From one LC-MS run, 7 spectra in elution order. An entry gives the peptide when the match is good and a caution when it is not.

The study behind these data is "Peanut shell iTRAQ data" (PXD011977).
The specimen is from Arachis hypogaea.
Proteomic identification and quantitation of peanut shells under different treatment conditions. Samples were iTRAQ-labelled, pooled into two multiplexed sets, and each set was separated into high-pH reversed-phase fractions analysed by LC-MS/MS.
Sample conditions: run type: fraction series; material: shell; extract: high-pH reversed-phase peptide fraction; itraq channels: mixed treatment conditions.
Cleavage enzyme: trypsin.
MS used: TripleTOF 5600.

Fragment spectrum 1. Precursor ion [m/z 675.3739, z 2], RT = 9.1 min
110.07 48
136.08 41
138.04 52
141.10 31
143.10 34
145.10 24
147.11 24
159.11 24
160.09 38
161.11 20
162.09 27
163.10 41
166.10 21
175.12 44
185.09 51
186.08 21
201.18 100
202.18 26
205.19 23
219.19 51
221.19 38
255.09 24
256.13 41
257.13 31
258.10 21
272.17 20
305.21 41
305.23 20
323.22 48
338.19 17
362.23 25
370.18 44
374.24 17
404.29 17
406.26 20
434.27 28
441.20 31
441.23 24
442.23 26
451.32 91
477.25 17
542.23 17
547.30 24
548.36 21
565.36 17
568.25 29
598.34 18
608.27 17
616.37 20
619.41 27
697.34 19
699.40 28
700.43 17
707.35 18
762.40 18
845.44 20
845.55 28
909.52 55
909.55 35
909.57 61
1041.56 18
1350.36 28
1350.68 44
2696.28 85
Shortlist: {"(ac)-AAANAPITM(ox)K(itraq8)": 0.90}
Modifications: acetylation on the N-terminus, oxidation on M9 and an iTRAQ 8-plex tag on K10
Bond coverage: 6 of 9
Neutral mass: 1348.733 Da
Peak identities:
110.07 48 unassigned
136.08 41 unassigned
138.04 52 unassigned
141.10 31 unassigned
143.10 34 unassigned
145.10 24 unassigned
147.11 24 unassigned
159.11 24 unassigned
160.09 38 unassigned
161.11 20 unassigned
162.09 27 unassigned
163.10 41 unassigned
166.10 21 unassigned
175.12 44 unassigned
185.09 51 b2+
186.08 21 unassigned
201.18 100 unassigned
202.18 26 unassigned
205.19 23 unassigned
219.19 51 unassigned
221.19 38 unassigned
255.09 24 unassigned
256.13 41 b3+
257.13 31 unassigned
258.10 21 unassigned
272.17 20 unassigned
305.21 41 unassigned
305.23 20 unassigned
323.22 48 unassigned
338.19 17 unassigned
362.23 25 unassigned
370.18 44 b4+
374.24 17 unassigned
404.29 17 unassigned
406.26 20 unassigned
434.27 28 unassigned
441.20 31 unassigned
441.23 24 unassigned
442.23 26 unassigned
451.32 91 y1+
477.25 17 unassigned
542.23 17 unassigned
547.30 24 unassigned
548.36 21 unassigned
565.36 17 unassigned
568.25 29 unassigned
598.34 18 unassigned
608.27 17 unassigned
616.37 20 unassigned
619.41 27 unassigned
697.34 19 unassigned
699.40 28 y3+
700.43 17 unassigned
707.35 18 unassigned
762.40 18 unassigned
845.44 20 unassigned
845.55 28 y5-CH4SO+
909.52 55 unassigned
909.55 35 y5+
909.57 61 unassigned
1041.56 18 unassigned
1350.36 28 unassigned
1350.68 44 unassigned
2696.28 85 unassigned

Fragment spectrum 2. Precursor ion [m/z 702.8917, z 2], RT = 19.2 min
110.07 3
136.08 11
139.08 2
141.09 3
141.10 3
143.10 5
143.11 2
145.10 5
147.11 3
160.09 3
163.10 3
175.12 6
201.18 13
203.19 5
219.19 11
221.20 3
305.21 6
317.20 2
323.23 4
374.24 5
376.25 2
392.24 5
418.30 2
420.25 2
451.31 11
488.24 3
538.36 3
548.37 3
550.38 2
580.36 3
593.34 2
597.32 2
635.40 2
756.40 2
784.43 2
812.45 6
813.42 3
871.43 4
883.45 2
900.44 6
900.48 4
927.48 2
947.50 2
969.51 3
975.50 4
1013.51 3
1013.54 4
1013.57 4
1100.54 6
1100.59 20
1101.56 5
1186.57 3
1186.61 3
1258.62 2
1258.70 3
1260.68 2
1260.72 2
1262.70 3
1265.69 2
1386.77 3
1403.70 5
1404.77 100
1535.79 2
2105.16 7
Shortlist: {"(itraq8)-SLSGYYLAAR": 0.90}
Modifications: an iTRAQ 8-plex tag on the N-terminus
Bond coverage: 8 of 9
Neutral mass: 1403.769 Da
Peak identities:
110.07 3 unassigned
136.08 11 immonium Y
139.08 2 unassigned
141.09 3 unassigned
141.10 3 unassigned
143.10 5 unassigned
143.11 2 unassigned
145.10 5 unassigned
147.11 3 unassigned
160.09 3 unassigned
163.10 3 unassigned
175.12 6 y1+
201.18 13 unassigned
203.19 5 unassigned
219.19 11 unassigned
221.20 3 unassigned
305.21 6 intact tag
317.20 2 y3+
323.23 4 unassigned
374.24 5 unassigned
376.25 2 unassigned
392.24 5 b1+
418.30 2 unassigned
420.25 2 unassigned
451.31 11 unassigned
488.24 3 unassigned
538.36 3 unassigned
548.37 3 unassigned
550.38 2 unassigned
580.36 3 unassigned
593.34 2 y5+
597.32 2 unassigned
635.40 2 unassigned
756.40 2 y6+
784.43 2 unassigned
812.45 6 b5+
813.42 3 y7+
871.43 4 unassigned
883.45 2 unassigned
900.44 6 y8+
900.48 4 unassigned
927.48 2 unassigned
947.50 2 a6+
969.51 3 unassigned
975.50 4 b6+
1013.51 3 unassigned
1013.54 4 y9+
1013.57 4 unassigned
1100.54 6 unassigned
1100.59 20 unassigned
1101.56 5 unassigned
1186.57 3 unassigned
1186.61 3 unassigned
1258.62 2 unassigned
1258.70 3 unassigned
1260.68 2 unassigned
1260.72 2 unassigned
1262.70 3 unassigned
1265.69 2 unassigned
1386.77 3 unassigned
1403.70 5 unassigned
1404.77 100 precursor+
1535.79 2 unassigned
2105.16 7 unassigned

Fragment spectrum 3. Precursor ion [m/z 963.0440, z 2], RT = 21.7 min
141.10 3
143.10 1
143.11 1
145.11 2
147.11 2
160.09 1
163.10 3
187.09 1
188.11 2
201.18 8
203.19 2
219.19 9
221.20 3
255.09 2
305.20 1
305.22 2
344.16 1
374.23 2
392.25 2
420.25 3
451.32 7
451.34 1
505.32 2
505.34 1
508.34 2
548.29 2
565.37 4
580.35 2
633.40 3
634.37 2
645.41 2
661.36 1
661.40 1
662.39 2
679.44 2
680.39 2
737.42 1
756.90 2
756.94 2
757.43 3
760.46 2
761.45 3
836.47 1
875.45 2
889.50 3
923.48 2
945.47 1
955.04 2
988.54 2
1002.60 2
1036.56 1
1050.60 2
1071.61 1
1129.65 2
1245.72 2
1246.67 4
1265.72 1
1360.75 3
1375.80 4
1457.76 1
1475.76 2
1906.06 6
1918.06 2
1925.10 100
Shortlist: {"(itraq8)-SLQQQLEDVEK(itraq8)": 0.90}
Modifications: an iTRAQ 8-plex tag on the N-terminus and an iTRAQ 8-plex tag on K11
Bond coverage: 8 of 10
Organism: Arachis hypogaea
Neutral mass: 1924.073 Da
Peak identities:
141.10 3 unassigned
143.10 1 unassigned
143.11 1 unassigned
145.11 2 unassigned
147.11 2 unassigned
160.09 1 unassigned
163.10 3 unassigned
187.09 1 unassigned
188.11 2 unassigned
201.18 8 unassigned
203.19 2 unassigned
219.19 9 unassigned
221.20 3 unassigned
255.09 2 unassigned
305.20 1 unassigned
305.22 2 unassigned
344.16 1 unassigned
374.23 2 unassigned
392.25 2 b1+
420.25 3 unassigned
451.32 7 y1+
451.34 1 unassigned
505.32 2 unassigned
505.34 1 unassigned
508.34 2 unassigned
548.29 2 unassigned
565.37 4 unassigned
580.35 2 y2+
633.40 3 b3+
634.37 2 unassigned
645.41 2 unassigned
661.36 1 unassigned
661.40 1 unassigned
662.39 2 unassigned
679.44 2 y3+
680.39 2 unassigned
737.42 1 unassigned
756.90 2 unassigned
756.94 2 unassigned
757.43 3 unassigned
760.46 2 unassigned
761.45 3 b4+
836.47 1 unassigned
875.45 2 unassigned
889.50 3 b5+
923.48 2 unassigned
945.47 1 unassigned
955.04 2 unassigned
988.54 2 unassigned
1002.60 2 b6+
1036.56 1 unassigned
1050.60 2 unassigned
1071.61 1 unassigned
1129.65 2 unassigned
1245.72 2 unassigned
1246.67 4 b8+
1265.72 1 unassigned
1360.75 3 unassigned
1375.80 4 unassigned
1457.76 1 b10-NH3+
1475.76 2 unassigned
1906.06 6 unassigned
1918.06 2 unassigned
1925.10 100 precursor+

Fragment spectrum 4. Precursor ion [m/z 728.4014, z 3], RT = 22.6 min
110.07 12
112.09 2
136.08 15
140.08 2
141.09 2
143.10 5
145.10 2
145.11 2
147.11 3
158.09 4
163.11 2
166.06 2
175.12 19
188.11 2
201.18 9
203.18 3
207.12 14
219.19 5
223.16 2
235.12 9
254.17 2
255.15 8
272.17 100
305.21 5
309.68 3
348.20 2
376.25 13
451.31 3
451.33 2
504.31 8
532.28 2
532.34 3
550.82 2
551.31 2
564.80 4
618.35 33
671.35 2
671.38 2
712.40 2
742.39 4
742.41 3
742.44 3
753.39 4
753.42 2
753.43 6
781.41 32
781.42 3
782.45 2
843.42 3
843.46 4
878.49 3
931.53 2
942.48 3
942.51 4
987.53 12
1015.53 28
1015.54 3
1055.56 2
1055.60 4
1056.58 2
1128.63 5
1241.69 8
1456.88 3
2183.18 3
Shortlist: {"(itraq8)-AQNYPHILVTAGLNDPR": 0.99}
Modifications: an iTRAQ 8-plex tag on the N-terminus
Bond coverage: 12 of 16
Neutral mass: 2182.182 Da
Peak identities:
110.07 12 immonium H
112.09 2 immonium R-NH3
136.08 15 immonium Y
140.08 2 unassigned
141.09 2 unassigned
143.10 5 unassigned
145.10 2 unassigned
145.11 2 unassigned
147.11 3 unassigned
158.09 4 y1-NH3+
163.11 2 unassigned
166.06 2 unassigned
175.12 19 y1+
188.11 2 unassigned
201.18 9 unassigned
203.18 3 unassigned
207.12 14 int PH-CO
219.19 5 unassigned
223.16 2 unassigned
235.12 9 int PH
254.17 2 unassigned
255.15 8 y2-NH3+
272.17 100 y2+
305.21 5 unassigned
309.68 3 unassigned
348.20 2 int PHI
376.25 13 b1+
451.31 3 unassigned
451.33 2 unassigned
504.31 8 b2+
532.28 2 unassigned
532.34 3 unassigned
550.82 2 unassigned
551.31 2 unassigned
564.80 4 b7++
618.35 33 b3+
671.35 2 y6+
671.38 2 unassigned
712.40 2 b10-H2O++
742.39 4 y7+
742.41 3 unassigned
742.44 3 unassigned
753.39 4 unassigned
753.42 2 a4+
753.43 6 unassigned
781.41 32 b4+
781.42 3 unassigned
782.45 2 unassigned
843.42 3 y8+
843.46 4 unassigned
878.49 3 unassigned
931.53 2 unassigned
942.48 3 unassigned
942.51 4 y9+
987.53 12 unassigned
1015.53 28 b6+
1015.54 3 unassigned
1055.56 2 unassigned
1055.60 4 y10+
1056.58 2 unassigned
1128.63 5 b7+
1241.69 8 b8+
1456.88 3 unassigned
2183.18 3 unassigned

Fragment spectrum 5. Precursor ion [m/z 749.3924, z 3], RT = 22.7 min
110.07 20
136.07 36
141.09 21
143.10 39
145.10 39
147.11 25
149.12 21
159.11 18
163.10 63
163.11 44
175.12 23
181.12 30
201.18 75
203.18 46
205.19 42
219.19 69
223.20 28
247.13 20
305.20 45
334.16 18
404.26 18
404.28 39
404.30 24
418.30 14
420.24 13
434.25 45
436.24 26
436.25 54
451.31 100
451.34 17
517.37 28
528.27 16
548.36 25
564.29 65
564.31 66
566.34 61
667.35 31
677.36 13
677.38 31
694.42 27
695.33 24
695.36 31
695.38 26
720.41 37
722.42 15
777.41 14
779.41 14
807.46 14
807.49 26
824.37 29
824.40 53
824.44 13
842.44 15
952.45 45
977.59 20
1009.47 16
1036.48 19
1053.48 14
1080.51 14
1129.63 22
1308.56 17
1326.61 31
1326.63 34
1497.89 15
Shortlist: {"(itraq8)-MQMEQTESGILQDK(itraq8)": 0.99}
Modifications: an iTRAQ 8-plex tag on the N-terminus and an iTRAQ 8-plex tag on K14
Bond coverage: 11 of 13
Neutral mass: 2245.155 Da
Peak identities:
110.07 20 unassigned
136.07 36 unassigned
141.09 21 unassigned
143.10 39 unassigned
145.10 39 unassigned
147.11 25 unassigned
149.12 21 unassigned
159.11 18 unassigned
163.10 63 unassigned
163.11 44 unassigned
175.12 23 unassigned
181.12 30 unassigned
201.18 75 unassigned
203.18 46 unassigned
205.19 42 unassigned
219.19 69 unassigned
223.20 28 unassigned
247.13 20 unassigned
305.20 45 unassigned
334.16 18 unassigned
404.26 18 unassigned
404.28 39 unassigned
404.30 24 unassigned
418.30 14 unassigned
420.24 13 unassigned
434.25 45 unassigned
436.24 26 unassigned
436.25 54 b1+
451.31 100 y1+
451.34 17 unassigned
517.37 28 unassigned
528.27 16 unassigned
548.36 25 unassigned
564.29 65 unassigned
564.31 66 b2+
566.34 61 y2+
667.35 31 a3+
677.36 13 unassigned
677.38 31 y3-NH3+
694.42 27 unassigned
695.33 24 unassigned
695.36 31 b3+
695.38 26 unassigned
720.41 37 unassigned
722.42 15 unassigned
777.41 14 unassigned
779.41 14 unassigned
807.46 14 unassigned
807.49 26 y4+
824.37 29 unassigned
824.40 53 b4+
824.44 13 unassigned
842.44 15 unassigned
952.45 45 b5+
977.59 20 y6+
1009.47 16 unassigned
1036.48 19 b6-NH3+
1053.48 14 b6+
1080.51 14 unassigned
1129.63 22 unassigned
1308.56 17 b9-H2O+
1326.61 31 b9+
1326.63 34 unassigned
1497.89 15 unassigned

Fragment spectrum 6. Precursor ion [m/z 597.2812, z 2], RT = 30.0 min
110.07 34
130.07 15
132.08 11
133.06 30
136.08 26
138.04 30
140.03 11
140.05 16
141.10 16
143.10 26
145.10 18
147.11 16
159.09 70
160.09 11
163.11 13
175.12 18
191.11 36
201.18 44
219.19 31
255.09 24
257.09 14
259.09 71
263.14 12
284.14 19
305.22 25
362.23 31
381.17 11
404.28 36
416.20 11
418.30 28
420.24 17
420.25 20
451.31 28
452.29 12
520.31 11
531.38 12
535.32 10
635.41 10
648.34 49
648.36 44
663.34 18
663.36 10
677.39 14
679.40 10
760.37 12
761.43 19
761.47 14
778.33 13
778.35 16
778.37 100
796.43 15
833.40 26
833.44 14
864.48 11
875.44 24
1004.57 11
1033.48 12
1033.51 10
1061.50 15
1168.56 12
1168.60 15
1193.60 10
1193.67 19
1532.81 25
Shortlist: {"(itraq8)-GWDDPWN": 0.80}
Neutral mass: 1192.548 Da
Peak identities:
110.07 34 unassigned
130.07 15 unassigned
132.08 11 unassigned
133.06 30 y1+
136.08 26 unassigned
138.04 30 unassigned
140.03 11 unassigned
140.05 16 unassigned
141.10 16 unassigned
143.10 26 unassigned
145.10 18 unassigned
147.11 16 unassigned
159.09 70 immonium W
160.09 11 unassigned
163.11 13 unassigned
175.12 18 unassigned
191.11 36 unassigned
201.18 44 unassigned
219.19 31 unassigned
255.09 24 unassigned
257.09 14 unassigned
259.09 71 unassigned
263.14 12 unassigned
284.14 19 unassigned
305.22 25 unassigned
362.23 31 b1+
381.17 11 unassigned
404.28 36 unassigned
416.20 11 y3+
418.30 28 unassigned
420.24 17 unassigned
420.25 20 unassigned
451.31 28 unassigned
452.29 12 unassigned
520.31 11 a2+
531.38 12 unassigned
535.32 10 unassigned
635.41 10 unassigned
648.34 49 unassigned
648.36 44 unassigned
663.34 18 b3+
663.36 10 unassigned
677.39 14 unassigned
679.40 10 unassigned
760.37 12 b4-H2O+
761.43 19 unassigned
761.47 14 unassigned
778.33 13 unassigned
778.35 16 unassigned
778.37 100 b4+
796.43 15 unassigned
833.40 26 unassigned
833.44 14 unassigned
864.48 11 unassigned
875.44 24 unassigned
1004.57 11 unassigned
1033.48 12 unassigned
1033.51 10 a6+
1061.50 15 b6+
1168.56 12 unassigned
1168.60 15 unassigned
1193.60 10 unassigned
1193.67 19 unassigned
1532.81 25 unassigned

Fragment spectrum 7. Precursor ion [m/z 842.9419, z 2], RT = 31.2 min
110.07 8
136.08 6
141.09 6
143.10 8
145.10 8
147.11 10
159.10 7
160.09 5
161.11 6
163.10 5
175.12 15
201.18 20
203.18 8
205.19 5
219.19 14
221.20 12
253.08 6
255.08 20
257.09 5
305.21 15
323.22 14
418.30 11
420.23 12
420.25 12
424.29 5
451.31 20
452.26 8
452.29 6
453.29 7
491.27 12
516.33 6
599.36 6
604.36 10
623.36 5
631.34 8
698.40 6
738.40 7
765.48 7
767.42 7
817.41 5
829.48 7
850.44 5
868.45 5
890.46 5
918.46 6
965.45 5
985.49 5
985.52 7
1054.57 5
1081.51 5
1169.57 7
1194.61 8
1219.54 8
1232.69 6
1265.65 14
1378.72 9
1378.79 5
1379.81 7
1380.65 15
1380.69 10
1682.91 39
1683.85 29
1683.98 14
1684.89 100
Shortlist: {"(itraq8)-DALYTADDLLDR": 0.99}
Modifications: an iTRAQ 8-plex tag on the N-terminus
Bond coverage: 8 of 11
Neutral mass: 1683.869 Da
Peak identities:
110.07 8 unassigned
136.08 6 immonium Y
141.09 6 unassigned
143.10 8 unassigned
145.10 8 unassigned
147.11 10 unassigned
159.10 7 unassigned
160.09 5 unassigned
161.11 6 unassigned
163.10 5 unassigned
175.12 15 y1+
201.18 20 unassigned
203.18 8 unassigned
205.19 5 unassigned
219.19 14 unassigned
221.20 12 unassigned
253.08 6 unassigned
255.08 20 unassigned
257.09 5 unassigned
305.21 15 unassigned
323.22 14 unassigned
418.30 11 unassigned
420.23 12 b1+
420.25 12 unassigned
424.29 5 unassigned
451.31 20 unassigned
452.26 8 unassigned
452.29 6 unassigned
453.29 7 unassigned
491.27 12 b2+
516.33 6 unassigned
599.36 6 unassigned
604.36 10 b3+
623.36 5 unassigned
631.34 8 y5+
698.40 6 unassigned
738.40 7 unassigned
765.48 7 unassigned
767.42 7 b4+
817.41 5 y7+
829.48 7 unassigned
850.44 5 unassigned
868.45 5 unassigned
890.46 5 unassigned
918.46 6 y8+
965.45 5 unassigned
985.49 5 unassigned
985.52 7 unassigned
1054.57 5 unassigned
1081.51 5 y9+
1169.57 7 b8+
1194.61 8 y10+
1219.54 8 unassigned
1232.69 6 unassigned
1265.65 14 y11+
1378.72 9 unassigned
1378.79 5 unassigned
1379.81 7 unassigned
1380.65 15 unassigned
1380.69 10 unassigned
1682.91 39 unassigned
1683.85 29 unassigned
1683.98 14 unassigned
1684.89 100 unassigned